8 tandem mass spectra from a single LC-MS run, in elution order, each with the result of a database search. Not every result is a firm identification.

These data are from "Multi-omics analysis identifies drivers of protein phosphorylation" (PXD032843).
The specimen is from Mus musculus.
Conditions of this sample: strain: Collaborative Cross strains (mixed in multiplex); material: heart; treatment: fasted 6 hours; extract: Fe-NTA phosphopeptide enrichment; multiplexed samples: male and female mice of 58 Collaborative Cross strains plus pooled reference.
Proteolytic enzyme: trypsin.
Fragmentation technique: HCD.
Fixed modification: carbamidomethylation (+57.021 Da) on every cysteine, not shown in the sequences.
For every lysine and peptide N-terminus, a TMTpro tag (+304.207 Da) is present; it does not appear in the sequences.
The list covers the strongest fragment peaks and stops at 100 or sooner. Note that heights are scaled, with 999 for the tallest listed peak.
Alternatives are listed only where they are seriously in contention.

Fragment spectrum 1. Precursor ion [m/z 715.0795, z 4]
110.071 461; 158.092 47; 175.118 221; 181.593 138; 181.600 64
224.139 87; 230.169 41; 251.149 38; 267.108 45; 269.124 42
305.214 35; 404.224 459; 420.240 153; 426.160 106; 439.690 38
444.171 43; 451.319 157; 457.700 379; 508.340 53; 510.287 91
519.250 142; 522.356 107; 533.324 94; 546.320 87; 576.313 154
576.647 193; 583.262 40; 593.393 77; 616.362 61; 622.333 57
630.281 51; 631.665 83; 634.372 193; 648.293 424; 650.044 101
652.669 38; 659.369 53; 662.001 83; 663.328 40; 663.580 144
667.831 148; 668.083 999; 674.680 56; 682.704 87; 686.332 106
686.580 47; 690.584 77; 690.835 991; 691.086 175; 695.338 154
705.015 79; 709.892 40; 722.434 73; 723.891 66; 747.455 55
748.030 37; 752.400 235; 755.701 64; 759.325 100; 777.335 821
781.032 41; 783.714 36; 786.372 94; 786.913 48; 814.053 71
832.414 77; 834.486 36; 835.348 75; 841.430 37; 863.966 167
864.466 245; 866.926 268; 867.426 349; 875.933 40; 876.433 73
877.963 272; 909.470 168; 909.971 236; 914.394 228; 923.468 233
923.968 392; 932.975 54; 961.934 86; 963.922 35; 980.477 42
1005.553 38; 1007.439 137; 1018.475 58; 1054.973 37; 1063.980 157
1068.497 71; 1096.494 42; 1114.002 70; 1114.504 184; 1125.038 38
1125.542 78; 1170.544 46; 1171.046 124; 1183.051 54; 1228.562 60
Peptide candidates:
1. DLTLSTRPEEGCS[Phospho]LHEEDTQR - 0.99
Monoisotopic mass: 2856.2922 Da
Share of listed intensity explained: 44%
Measured neutral mass: 2856.289 Da
Peak annotations:
110.071 imm. H
158.092 y(1)-17
175.118 y(1)
305.214 intact tag
404.224 y(3)
420.240 b(1)
457.700 y(7)^2+
519.250 y(4)
533.324 b(2)
546.320 b(7)^2+
616.362 b(3)-18
630.281 y(5)-18
634.372 b(3)
648.293 y(5)
659.369 b(9)^2+
690.584 p-98^4+
723.891 b(10)^2+
747.455 b(4)
752.400 b(11)^2+
759.325 y(6)-18
777.335 y(6)
832.414 b(12)^2+
834.486 b(5)
866.926 b(13)-98^2+
867.426 b(13)-98^2+ isotope
914.394 y(7)
923.468 b(14)-98^2+
923.968 b(14)-98^2+ isotope
1096.494 y(9)-98
1114.002 y(19)-98^2+
1170.544 y(20)-98^2+
1171.046 y(20)-98^2+ isotope

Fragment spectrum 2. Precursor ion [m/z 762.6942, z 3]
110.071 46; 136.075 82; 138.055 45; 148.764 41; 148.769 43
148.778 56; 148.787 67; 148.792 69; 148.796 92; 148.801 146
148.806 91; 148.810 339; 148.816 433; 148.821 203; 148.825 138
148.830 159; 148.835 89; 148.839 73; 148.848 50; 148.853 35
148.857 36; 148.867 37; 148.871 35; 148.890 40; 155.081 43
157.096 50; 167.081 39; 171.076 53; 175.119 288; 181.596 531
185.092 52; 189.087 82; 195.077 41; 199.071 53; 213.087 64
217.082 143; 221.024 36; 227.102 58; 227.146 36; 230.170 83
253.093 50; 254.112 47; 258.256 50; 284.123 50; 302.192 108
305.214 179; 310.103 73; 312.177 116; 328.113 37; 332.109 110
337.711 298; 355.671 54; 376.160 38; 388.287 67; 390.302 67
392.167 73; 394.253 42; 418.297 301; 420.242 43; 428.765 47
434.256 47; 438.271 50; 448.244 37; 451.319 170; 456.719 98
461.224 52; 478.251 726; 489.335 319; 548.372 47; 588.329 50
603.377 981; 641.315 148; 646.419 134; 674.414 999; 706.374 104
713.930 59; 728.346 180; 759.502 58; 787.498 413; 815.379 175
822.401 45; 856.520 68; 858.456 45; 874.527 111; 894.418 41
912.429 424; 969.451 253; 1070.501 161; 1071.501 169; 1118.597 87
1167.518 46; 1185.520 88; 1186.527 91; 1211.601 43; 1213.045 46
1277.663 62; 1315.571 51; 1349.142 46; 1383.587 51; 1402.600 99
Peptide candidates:
1. LANALSEDTGPSSYPS[Phospho]HR - 0.99
Monoisotopic mass: 2285.0650 Da
Share of listed intensity explained: 57%
Source protein: Chemerin-like receptor 1 (Cmklr1, P97468)
Taxon: Mus musculus
Measured neutral mass: 2285.061 Da
Peak annotations:
110.071 imm. H
136.075 imm. Y
155.081 GP internal
157.096 PS-28 internal
167.081 PS-18 internal
175.119 y(1)
185.092 PS internal
189.087 SE-28 internal
199.071 SE-18 internal
217.082 SE internal
305.214 intact tag
312.177 y(2)
332.109 SED internal
390.302 a(1)
418.297 b(1)
456.719 y(8)-98^2+
478.251 y(4)-98
489.335 b(2)
603.377 b(3)
641.315 y(5)-98
646.419 a(4)
674.414 b(4)
728.346 y(6)-98
759.502 a(5)
787.498 b(5)
815.379 y(7)-98
856.520 b(6)-18
874.527 b(6)
912.429 y(8)-98
969.451 y(9)-98
1070.501 y(10)-98
1071.501 y(10)-98 isotope
1118.597 b(8)
1185.520 y(11)-98
1186.527 y(11)-98 isotope

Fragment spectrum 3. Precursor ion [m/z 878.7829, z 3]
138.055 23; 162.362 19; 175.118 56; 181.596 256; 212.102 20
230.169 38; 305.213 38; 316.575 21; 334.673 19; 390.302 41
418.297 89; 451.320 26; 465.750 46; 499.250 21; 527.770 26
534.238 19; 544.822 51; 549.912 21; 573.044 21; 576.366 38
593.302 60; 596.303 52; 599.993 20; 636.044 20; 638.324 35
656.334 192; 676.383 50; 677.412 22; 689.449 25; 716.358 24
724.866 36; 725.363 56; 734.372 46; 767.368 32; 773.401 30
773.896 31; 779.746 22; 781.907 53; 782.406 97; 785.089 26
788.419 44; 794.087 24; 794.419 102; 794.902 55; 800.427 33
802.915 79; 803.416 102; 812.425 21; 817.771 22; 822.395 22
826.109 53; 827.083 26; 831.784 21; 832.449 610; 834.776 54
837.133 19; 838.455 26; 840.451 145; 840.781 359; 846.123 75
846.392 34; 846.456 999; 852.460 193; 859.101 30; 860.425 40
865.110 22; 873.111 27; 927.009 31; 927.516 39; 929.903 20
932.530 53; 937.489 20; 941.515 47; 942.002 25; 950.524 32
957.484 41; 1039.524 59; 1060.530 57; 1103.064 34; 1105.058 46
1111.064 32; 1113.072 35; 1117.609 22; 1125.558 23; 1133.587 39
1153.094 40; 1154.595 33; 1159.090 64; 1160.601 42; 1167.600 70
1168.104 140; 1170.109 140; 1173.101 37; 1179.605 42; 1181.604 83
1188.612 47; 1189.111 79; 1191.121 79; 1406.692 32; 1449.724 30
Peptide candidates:
1. IGTLQDRPPS[Phospho]PFREPPGTER - 0.99
Monoisotopic mass: 2633.3288 Da
Share of listed intensity explained: 18%
Source protein: Pleckstrin homology-like domain family B member 1 (Phldb1, Q6PDH0)
Taxon: Mus musculus
Measured neutral mass: 2633.327 Da
Peak annotations:
175.118 y(1)
305.213 intact tag
390.302 a(1)
418.297 b(1)
544.822 b(7)^2+
576.366 b(3)
593.302 y(10)^2+
638.324 y(6)-18
656.334 y(6)
676.383 b(10)-98^2+
689.449 b(4)
724.866 y(13)-98^2+
725.363 y(13)-98^2+ isotope
767.368 y(7)-18
773.896 b(11)^2+
802.915 y(14)-98^2+
803.416 y(14)-98^2+ isotope
846.123 p-98^3+
860.425 y(15)-98^2+
873.111 p-17^3+
932.530 b(6)

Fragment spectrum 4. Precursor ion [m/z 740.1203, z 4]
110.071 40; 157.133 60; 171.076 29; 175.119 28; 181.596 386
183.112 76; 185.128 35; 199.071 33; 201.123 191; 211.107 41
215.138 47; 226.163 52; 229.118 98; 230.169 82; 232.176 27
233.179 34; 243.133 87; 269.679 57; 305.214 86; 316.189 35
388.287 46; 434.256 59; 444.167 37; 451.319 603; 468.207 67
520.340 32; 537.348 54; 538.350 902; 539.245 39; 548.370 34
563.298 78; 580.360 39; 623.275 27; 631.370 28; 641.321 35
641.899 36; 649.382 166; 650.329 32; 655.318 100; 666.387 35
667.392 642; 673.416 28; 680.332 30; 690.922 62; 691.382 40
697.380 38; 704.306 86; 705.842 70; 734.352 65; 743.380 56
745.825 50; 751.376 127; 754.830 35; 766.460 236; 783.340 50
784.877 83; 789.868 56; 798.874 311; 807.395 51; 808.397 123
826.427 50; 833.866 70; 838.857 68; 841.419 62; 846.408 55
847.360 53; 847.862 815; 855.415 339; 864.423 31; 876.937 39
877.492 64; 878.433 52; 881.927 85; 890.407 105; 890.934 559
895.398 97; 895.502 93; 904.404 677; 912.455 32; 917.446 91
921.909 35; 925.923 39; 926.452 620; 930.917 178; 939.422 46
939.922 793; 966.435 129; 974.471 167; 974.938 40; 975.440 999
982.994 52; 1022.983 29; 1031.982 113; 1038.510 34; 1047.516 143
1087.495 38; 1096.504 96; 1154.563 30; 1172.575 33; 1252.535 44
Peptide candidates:
1. EESTGPS[Phospho]PTHTGELAAIEVESK - 0.95
Monoisotopic mass: 2956.4564 Da
Share of listed intensity explained: 81%
Source protein: Sorting nexin-15 (Snx15, Q91WE1)
Taxon: Mus musculus
Measured neutral mass: 2956.452 Da
Peak annotations:
110.071 imm. H
157.133 LA-28 internal
185.128 LA internal
201.123 EV-28 internal
211.107 EV-18 internal
215.138 EL-28 internal
226.163 y(1)^2+
229.118 EV internal
243.133 EL internal
269.679 y(2)^2+
305.214 intact tag
434.256 b(1)
451.319 y(1)
520.340 y(2)-18
538.350 y(2)
563.298 b(2)
623.275 PTHTGE internal
649.382 y(3)-18
650.329 b(3)
655.318 b(10)-98^2+
667.392 y(3)
704.306 b(10)^2+
705.842 b(11)-98^2+
734.352 b(12)-98^2+
745.825 b(11)-18^2+
751.376 b(4)
754.830 b(11)^2+
766.460 y(4)
783.340 b(12)^2+
798.874 b(13)-98^2+
808.397 b(5)
838.857 b(13)-18^2+
847.862 b(13)^2+
855.415 b(14)-98^2+
877.492 y(5)-18
890.934 b(15)-98^2+
895.398 b(14)-18^2+
895.502 y(5)
904.404 b(14)^2+
926.452 b(16)-98^2+
930.917 b(15)-18^2+
939.922 b(15)^2+
966.435 b(16)-18^2+
974.471 b(7)-98
975.440 b(16)^2+
982.994 b(17)-98^2+
1022.983 b(17)-18^2+
1031.982 b(17)^2+
1047.516 b(18)-98^2+
1087.495 b(18)-18^2+
1096.504 b(18)^2+
1154.563 y(19)^2+
1172.575 b(9)-98
1252.535 b(9)-18

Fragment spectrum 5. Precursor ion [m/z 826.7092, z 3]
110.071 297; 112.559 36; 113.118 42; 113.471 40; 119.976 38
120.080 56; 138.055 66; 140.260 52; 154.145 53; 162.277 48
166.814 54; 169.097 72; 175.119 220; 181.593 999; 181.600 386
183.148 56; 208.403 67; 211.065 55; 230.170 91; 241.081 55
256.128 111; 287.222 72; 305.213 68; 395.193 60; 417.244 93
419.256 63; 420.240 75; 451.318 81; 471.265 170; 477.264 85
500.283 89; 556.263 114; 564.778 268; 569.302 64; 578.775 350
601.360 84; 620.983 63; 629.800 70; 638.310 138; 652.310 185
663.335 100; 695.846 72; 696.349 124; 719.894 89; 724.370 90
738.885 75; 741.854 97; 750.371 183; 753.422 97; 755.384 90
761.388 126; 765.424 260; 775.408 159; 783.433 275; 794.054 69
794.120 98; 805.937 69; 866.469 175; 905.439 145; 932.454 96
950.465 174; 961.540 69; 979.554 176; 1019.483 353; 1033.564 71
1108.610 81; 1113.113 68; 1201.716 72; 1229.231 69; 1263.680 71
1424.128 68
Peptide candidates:
1. DGWNQNHFIT[Phospho]PVST[Phospho]LER - 0.80
2. DGWNQNHFIT[Phospho]PVS[Phospho]TLER - 0.15
Same sequence; the site is what is uncertain.
Source protein: Plakophilin-4 (Pkp4, Q68FH0)
Taxon: Mus musculus
Measured neutral mass: 2477.106 Da
Peak annotations (top candidate):
110.071 imm. H
120.080 imm. F
175.119 y(1)
305.213 intact tag
417.244 y(3)
420.240 b(1)
477.264 b(2)
500.283 y(4)-98
578.775 b(7)^2+
652.310 b(8)^2+
663.335 b(3)
750.371 b(10)-98^2+
783.433 y(7)-98
794.054 p-98^3+
905.439 b(5)
1019.483 b(6)

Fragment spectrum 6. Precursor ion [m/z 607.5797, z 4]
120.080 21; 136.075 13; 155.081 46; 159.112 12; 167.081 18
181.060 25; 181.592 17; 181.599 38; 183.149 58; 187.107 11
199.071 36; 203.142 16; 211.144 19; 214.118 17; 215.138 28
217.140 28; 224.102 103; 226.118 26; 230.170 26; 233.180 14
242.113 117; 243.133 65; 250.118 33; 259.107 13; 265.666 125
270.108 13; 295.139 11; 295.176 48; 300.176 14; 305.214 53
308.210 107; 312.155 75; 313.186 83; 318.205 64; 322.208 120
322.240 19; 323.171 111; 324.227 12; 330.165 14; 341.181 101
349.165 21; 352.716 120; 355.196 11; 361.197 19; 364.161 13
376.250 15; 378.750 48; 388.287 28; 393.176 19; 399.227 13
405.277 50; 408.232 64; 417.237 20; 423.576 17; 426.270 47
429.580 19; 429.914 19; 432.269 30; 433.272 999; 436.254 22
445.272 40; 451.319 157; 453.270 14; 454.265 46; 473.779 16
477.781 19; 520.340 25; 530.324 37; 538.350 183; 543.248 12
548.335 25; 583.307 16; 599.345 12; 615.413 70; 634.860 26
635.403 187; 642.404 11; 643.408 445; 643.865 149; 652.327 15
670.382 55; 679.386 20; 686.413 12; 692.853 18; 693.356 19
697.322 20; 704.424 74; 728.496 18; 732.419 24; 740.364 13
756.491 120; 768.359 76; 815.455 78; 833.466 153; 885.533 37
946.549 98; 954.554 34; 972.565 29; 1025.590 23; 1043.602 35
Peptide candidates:
1. QPLLESAPGSVLES[Phospho]PSK - 0.99
Monoisotopic mass: 2426.2955 Da
Share of listed intensity explained: 69%
Source protein: Nascent polypeptide-associated complex subunit alpha, muscle-specific form (Naca, P70670)
Taxon: Mus musculus
Measured neutral mass: 2426.290 Da
Peak annotations:
155.081 PG internal
159.112 SV-28 internal
183.149 PL-28 internal
187.107 SV internal
211.144 PL internal
215.138 LE-28 internal
224.102 PGS-18 internal
226.118 APG internal
242.113 PGS internal
243.133 LE internal
305.214 intact tag
312.155 LES-18 internal
318.205 y(3)^2+
324.227 PLL internal
330.165 LES internal
341.181 PGSV internal
352.716 y(4)-98^2+
405.277 a(1)
417.237 y(5)-98^2+
433.272 b(1)
451.319 y(1)
453.270 PLLE internal
454.265 PGSVL internal
473.779 y(6)-98^2+
520.340 y(2)-18
530.324 b(2)
538.350 y(2)
583.307 PGSVLE internal
615.413 a(3)
635.403 y(3)
643.408 b(3)
643.865 y(10)-98^2+
679.386 y(11)-98^2+
692.853 y(10)^2+
693.356 y(10)^2+ isotope
704.424 y(4)-98
728.496 a(4)
756.491 b(4)
833.466 y(5)-98
885.533 b(5)
946.549 y(6)-98
954.554 b(6)-18
972.565 b(6)
1025.590 b(7)-18
1043.602 b(7)

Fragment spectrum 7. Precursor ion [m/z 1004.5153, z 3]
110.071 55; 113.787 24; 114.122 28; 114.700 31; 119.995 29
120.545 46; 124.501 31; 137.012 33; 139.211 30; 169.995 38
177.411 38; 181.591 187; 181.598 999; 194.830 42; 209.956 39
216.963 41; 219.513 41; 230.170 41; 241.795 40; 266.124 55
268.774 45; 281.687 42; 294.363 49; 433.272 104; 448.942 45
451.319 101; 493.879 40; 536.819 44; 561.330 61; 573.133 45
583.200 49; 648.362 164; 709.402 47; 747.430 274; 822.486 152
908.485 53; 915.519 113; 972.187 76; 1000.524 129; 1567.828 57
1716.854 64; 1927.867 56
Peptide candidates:
1. QQSVPAPSSFDS[Phospho]PVQHLLEEK - 0.55
2. QQSVPAPSS[Phospho]FDSPVQHLLEEK - 0.15
3. QQSVPAPS[Phospho]SFDSPVQHLLEEK - 0.15
Same sequence; the site is what is uncertain.
Source protein: Ankyrin repeat domain-containing protein 11 (Ankrd11, E9Q4F7)
Taxon: Mus musculus
Measured neutral mass: 3010.524 Da
Peak annotations (top candidate):
110.071 imm. H
433.272 b(1)
451.319 y(1)
536.819 y(6)^2+
561.330 b(2)
648.362 b(3)
709.402 y(3)
747.430 b(4)
822.486 y(4)
915.519 b(6)

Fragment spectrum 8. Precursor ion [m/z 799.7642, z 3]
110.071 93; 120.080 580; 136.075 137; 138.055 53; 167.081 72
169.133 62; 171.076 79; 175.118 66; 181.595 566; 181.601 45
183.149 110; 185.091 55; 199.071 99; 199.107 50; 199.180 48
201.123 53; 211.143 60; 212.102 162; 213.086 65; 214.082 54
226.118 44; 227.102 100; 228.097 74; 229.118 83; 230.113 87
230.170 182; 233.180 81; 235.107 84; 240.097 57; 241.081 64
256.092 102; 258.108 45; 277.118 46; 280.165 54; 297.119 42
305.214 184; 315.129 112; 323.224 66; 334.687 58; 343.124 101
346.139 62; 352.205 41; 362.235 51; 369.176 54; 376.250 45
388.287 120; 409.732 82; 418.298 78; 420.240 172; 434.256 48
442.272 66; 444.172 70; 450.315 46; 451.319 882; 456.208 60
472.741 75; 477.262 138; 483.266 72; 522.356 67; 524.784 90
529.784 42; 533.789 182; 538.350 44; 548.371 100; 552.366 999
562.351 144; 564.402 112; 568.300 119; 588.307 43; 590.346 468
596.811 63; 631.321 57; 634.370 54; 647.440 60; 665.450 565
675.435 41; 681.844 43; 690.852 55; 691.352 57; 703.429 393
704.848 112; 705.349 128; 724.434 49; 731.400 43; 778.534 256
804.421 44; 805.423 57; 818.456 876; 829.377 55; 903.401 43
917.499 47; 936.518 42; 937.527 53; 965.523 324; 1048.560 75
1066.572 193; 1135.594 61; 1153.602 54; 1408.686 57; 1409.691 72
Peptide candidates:
1. DGIIDFTSGS[Phospho]ELLITK - 0.60
2. DGIIDFTS[Phospho]GSELLITK - 0.35
Same sequence; the site is what is uncertain.
Source protein: Unconventional myosin-Ic (Myo1c, Q9WTI7)
Taxon: Mus musculus
Measured neutral mass: 2396.271 Da
Peak annotations (top candidate):
120.080 imm. F
201.123 ID-28 internal
229.118 ID internal
305.214 intact tag
420.240 b(1)
451.319 y(1)
477.262 b(2)
552.366 y(2)
562.351 a(3)
590.346 b(3)
647.440 y(3)-18
665.450 y(3)
675.435 a(4)
703.429 b(4)
778.534 y(4)
818.456 b(5)
937.527 a(6)
965.523 b(6)
1048.560 b(7)-18
1066.572 b(7)
1135.594 b(8)-18
1153.602 b(8)
1408.686 b(11)-98
1409.691 b(11)-98 isotope